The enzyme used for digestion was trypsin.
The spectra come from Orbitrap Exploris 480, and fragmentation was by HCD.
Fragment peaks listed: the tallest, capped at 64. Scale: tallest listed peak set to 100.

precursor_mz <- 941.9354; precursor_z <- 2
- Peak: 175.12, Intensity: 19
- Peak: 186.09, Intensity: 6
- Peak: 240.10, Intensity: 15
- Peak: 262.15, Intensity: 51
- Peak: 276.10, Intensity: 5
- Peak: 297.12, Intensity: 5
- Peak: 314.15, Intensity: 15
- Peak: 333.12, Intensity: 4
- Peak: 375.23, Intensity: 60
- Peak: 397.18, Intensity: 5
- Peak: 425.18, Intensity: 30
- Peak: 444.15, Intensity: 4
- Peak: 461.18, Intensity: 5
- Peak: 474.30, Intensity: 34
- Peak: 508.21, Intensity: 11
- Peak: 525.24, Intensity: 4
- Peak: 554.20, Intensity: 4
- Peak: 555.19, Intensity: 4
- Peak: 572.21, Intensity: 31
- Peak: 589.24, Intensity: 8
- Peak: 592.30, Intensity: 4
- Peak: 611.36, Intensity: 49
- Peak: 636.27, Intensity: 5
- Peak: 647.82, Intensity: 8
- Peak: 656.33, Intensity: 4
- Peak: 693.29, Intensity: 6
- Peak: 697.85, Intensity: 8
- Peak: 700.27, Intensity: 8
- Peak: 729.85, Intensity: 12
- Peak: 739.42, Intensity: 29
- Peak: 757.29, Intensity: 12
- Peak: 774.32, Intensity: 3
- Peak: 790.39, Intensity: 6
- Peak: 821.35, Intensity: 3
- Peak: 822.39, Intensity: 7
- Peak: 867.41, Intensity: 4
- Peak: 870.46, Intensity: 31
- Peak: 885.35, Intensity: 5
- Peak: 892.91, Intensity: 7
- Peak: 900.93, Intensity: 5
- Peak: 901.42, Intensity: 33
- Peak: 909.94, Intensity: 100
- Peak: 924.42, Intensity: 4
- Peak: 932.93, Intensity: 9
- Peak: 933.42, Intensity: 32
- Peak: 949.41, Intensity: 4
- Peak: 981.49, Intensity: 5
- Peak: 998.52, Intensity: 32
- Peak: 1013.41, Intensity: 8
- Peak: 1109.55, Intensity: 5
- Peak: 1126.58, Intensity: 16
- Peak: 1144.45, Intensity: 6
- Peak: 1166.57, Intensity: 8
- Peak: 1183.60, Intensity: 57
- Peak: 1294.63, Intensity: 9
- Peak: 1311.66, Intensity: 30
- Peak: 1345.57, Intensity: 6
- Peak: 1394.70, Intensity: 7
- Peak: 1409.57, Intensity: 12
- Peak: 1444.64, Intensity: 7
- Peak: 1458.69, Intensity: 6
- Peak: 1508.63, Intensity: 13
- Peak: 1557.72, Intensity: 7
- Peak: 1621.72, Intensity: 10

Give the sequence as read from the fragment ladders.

For precursor m/z 941.9354 and charge 2+: neutral mass 1881.856 Da.

The y ions, taken from the C-terminus, build up from water plus a proton (19.018):
y1 175.12: +156.10 = R
y2 262.15: +87.03 = S
y3 375.23: +113.08 = L/I
y4 474.30: +99.07 = V
y5 611.36: +137.06 = H
y6 739.42: +128.06 = Q
y7 870.46: +131.04 = M
y8 998.52: +128.06 = Q
y9 1126.58: +128.06 = Q
y10 1183.60: +57.02 = G
y11 1311.66: +128.06 = Q
y12 1458.69: +147.03 = M(+15.99)
Whole peptide (MH+) minus the last y ion: 424.17 = a gap, left open

b ladder as read from the N-terminus, with a proton (1.007) as the base:
b ion 240.10: +239.09 = a gap, left open
b ion 297.12: +57.02 = G
b ion 425.18: +128.06 = Q
b ion 572.21: +147.03 = M(+15.99)
b ion 700.27: +128.06 = Q
b ion 757.29: +57.02 = G
b ion 885.35: +128.06 = Q
b ion 1013.41: +128.06 = Q
b ion 1144.45: +131.04 = M
b ion 1409.57: +265.12 = perhaps H + Q (order unknown)
b ion 1508.63: +99.06 = V
b ion 1621.72: +113.09 = L/I
Interval from the last b ion to the full peptide (MH+ less H2O): 243.13 = perhaps D + K, or R + S (order unknown)

Combined: [239.09]GQM[Oxidation]QGQQMQHVLSR. These steps give only the mass of each gap. L = Leu or Ile.

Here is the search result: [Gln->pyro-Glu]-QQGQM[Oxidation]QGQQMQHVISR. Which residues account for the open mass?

239.09: [Gln->pyro-Glu]-QQ, 239.091 by calculation
Calculated mass 1881.857 Da; observed 1881.856 Da.

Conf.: 99%
Peak labels:
* 909.94 = parent-CH4SO++
* 375.23 = y3
* 1183.60 = y10
* 262.15 = y2
* 611.36 = y5
* 474.30 = y4
* 998.52 = y8
* 933.42 = parent-NH3++
* 572.21 = b5
* 870.46 = y7
* 1311.66 = y11
* 425.18 = b4
* 739.42 = y6
* 175.12 = y1
* 1126.58 = y9
* 240.10 = b2
* 314.15 = int. QGQ
* 1508.63 = b13
* 1409.57 = b12
* 729.85 = y12++
* 757.29 = b7
* 508.21 = b5-CH4SO
* 1621.72 = b14
* 1294.63 = y11-NH3
* 932.93 = parent-H2O++
* 1166.57 = y10-NH3
* 1013.41 = b9
* 647.82 = y11-NH3++
* 700.27 = b6
* 697.85 = y12-CH4SO++
* 1394.70 = y12-CH4SO
* 1444.64 = b13-CH4SO
* 822.39 = y14++
* 1557.72 = b14-CH4SO
* 790.39 = y14-CH4SO++
* 693.29 = b7-CH4SO
* 1144.45 = b10
* 1345.57 = b12-CH4SO
* 1458.69 = y12
* 186.09 = int. QG
* 981.49 = y8-NH3
* 397.18 = a4
* 297.12 = b3
* 276.10 = int. QM[Oxidation]
* 461.18 = int. QGQM[Oxidation]
* 885.35 = b8
* 636.27 = b6-CH4SO
* 1109.55 = y9-NH3
* 592.30 = y10++
* 333.12 = int. GQM[Oxidation]
* 554.20 = b5-H2O
* 656.33 = y11++
* 949.41 = b9-CH4SO
* 555.19 = b5-NH3